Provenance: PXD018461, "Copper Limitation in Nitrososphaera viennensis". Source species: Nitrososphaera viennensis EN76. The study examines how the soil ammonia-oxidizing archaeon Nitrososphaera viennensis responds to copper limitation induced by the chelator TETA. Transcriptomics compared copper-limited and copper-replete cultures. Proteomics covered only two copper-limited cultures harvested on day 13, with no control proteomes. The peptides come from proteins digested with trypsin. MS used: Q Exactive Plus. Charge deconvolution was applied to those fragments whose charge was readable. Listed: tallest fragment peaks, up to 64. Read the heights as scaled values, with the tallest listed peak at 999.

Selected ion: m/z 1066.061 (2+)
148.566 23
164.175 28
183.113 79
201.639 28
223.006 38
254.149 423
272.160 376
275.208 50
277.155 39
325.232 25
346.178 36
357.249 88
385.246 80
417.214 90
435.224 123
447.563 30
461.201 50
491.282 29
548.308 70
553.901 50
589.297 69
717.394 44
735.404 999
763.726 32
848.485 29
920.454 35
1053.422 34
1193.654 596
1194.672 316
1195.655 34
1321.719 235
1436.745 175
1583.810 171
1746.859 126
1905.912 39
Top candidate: LSALYFDGAPFTLPFTDKK - firm
Mods: none
Calculated monoisotopic mass: 2130.1037 Da
Bonds covered: 10 of 18
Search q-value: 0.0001
Protein's organism: Nitrososphaera viennensis
Neutral mass: 2130.107 Da
Order not shown by the fragments: L1-A3, G8-A9, P10-T12, P14-F15, T16-D17
Explained peaks: 183.11 = b_2-H2O+; 254.15 = b_3-H2O+; 272.16 = b_3+; 275.21 = y_2+; 277.16 = internal LY; 346.18 = internal PFT; 357.25 = a_4+; 385.25 = b_4+; 417.21 = internal APFT; 435.22 = internal SALY; 461.20 = internal PFTD; 491.28 = y_4+; 548.31 = b_5+; 589.30 = internal PFTDK; 717.39 = y_6-H2O+; 735.40 = y_6+; 848.49 = y_7+; 920.45 = b_9-H2O+; 1193.65 = y_10+; 1321.72 = y_12+; 1436.75 = y_13+; 1583.81 = y_14+; 1746.86 = y_15+